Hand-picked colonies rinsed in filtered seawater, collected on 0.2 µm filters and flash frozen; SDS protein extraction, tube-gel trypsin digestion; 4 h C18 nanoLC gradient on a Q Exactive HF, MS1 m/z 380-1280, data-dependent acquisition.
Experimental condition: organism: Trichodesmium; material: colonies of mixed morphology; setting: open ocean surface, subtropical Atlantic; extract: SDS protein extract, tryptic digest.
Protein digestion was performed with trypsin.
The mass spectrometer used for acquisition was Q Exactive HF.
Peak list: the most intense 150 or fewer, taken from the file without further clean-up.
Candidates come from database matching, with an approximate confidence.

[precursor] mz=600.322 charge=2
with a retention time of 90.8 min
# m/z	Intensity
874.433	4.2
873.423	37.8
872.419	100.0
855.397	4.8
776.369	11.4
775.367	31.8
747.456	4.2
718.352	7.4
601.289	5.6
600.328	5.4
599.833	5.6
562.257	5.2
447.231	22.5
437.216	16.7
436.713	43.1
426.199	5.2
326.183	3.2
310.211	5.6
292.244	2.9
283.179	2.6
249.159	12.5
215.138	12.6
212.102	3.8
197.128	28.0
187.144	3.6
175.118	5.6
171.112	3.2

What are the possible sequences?
ITIPGGVDNGTR
How sure: 99%

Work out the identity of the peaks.
872.419 [y9], 436.713 [y9 2+], 873.423 [y9 M+1], 775.367 [y8], 197.128 [b2-H2O], 447.231 [y4], 437.216 [y9 2+ M+1], 215.138 [b2], 776.369 [y8 M+1], 718.352 [y7], 310.211 [b3-H2O], 175.118 [y1], 426.199 [int. PGGVD], 562.257 [y5], 855.397 [y9-NH3], 874.433 [y9 M+2], 212.102 [int. PGG], 187.144 [a2]

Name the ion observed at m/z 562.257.
Identity of m/z 562.257: y5 - the last 5 residues (DNGTR), charge 1+.

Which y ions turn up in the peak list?
y1, y4, y5, y7, y8 and y9.